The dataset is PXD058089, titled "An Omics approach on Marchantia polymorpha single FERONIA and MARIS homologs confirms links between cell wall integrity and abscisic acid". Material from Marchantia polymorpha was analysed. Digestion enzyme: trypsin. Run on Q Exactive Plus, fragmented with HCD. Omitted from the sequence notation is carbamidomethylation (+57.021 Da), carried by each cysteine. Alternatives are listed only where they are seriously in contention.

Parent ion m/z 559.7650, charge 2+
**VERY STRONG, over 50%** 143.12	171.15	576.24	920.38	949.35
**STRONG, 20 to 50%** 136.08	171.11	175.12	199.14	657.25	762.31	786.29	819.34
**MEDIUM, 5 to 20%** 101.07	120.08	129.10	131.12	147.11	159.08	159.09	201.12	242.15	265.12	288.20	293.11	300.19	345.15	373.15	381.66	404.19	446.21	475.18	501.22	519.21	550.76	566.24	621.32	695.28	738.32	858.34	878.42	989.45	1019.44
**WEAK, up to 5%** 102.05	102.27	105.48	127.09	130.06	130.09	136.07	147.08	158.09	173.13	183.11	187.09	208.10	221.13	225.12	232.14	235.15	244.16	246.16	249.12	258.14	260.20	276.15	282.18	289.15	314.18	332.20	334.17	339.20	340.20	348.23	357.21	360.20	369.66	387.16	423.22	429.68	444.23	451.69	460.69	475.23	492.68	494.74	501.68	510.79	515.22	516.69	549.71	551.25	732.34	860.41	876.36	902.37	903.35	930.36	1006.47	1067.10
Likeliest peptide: VVTGWGDNDR (confident, 99%)
PTMs: none
Chemical formula: C47H71N15O17
Monoisotopic mass: 1117.5152 Da
Mass error: +0.2 ppm
Share of listed intensity explained: 50%
Backbone bonds with an ion: 8 of 9
Neutral mass: 1117.515 Da
Stretches of unproven order: N8-D9
Peak assignments: 158.09 y1-NH3, 159.08 internal TG, 159.09 immonium W, 171.15 a2, 173.13 internal VT-CO, 175.12 y1, 183.11 internal VT-H2O, 199.14 b2, 201.12 internal VT, 258.14 internal VTG, 282.18 b3-H2O, 300.19 b3, 339.20 b4-H2O, 345.15 internal TGW, 357.21 b4, 373.15 y6-NH3++, 381.66 y6++, 387.16 y3-NH3, 404.19 y3, 444.23 internal VTGW, 451.69 y8-H2O++, 460.69 y8++, 501.22 y9-H2O++, 519.21 y4, 550.76 precursor-H2O++, 551.25 precursor-NH3++, 576.24 y5, 762.31 y6, 819.34 y7, 902.37 y8-H2O, 903.35 y8-NH3, 920.38 y8, 1019.44 y9